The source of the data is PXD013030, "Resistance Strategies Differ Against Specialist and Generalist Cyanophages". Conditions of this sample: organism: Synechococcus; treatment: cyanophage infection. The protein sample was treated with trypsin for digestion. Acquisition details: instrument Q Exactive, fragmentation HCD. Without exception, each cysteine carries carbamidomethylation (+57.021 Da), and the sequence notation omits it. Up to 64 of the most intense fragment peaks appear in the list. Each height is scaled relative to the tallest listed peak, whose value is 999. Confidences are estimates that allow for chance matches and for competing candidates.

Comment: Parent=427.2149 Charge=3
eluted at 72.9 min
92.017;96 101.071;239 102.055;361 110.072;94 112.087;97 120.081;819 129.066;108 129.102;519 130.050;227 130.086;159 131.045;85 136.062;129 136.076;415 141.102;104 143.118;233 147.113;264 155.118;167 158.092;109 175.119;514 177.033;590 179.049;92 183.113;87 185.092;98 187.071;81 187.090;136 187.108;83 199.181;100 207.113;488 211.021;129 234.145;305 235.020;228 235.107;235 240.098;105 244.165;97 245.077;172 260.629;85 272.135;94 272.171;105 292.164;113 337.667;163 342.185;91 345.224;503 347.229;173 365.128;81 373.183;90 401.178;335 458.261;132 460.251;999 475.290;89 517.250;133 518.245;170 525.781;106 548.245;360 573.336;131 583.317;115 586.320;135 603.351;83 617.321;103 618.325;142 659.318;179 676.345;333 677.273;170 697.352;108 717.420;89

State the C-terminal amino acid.
Residue: lysine (K).

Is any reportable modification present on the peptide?
The answer is no.

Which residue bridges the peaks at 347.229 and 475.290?
Observed difference: 128.061. Matching residue: glutamine (Q). Residue mass: 128.059.

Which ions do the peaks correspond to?
147.113 y1 +K
234.145 y2 +S
347.229 y3 +L
475.290 y4 +Q
603.351 y5 +Q
272.135 b2 +DR
401.178 b3 +E
548.245 b4 +F
129.102 y1-H2O
130.086 y1-NH3
458.261 y4-NH3
586.320 y5-NH3
373.183 a3
101.071 immonium Q
102.055 immonium E
112.087 immonium R-NH3
120.081 immonium F

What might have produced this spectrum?
#1 DREFEQQLSK, 99%

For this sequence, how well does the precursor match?
Calc. m/z 427.2141, error +1.9 ppm.

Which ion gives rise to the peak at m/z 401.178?
The m/z 401.178 peak is b3, meaning the first 3 residues (DRE), charge 1+.

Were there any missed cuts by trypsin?
1 missed, following R2.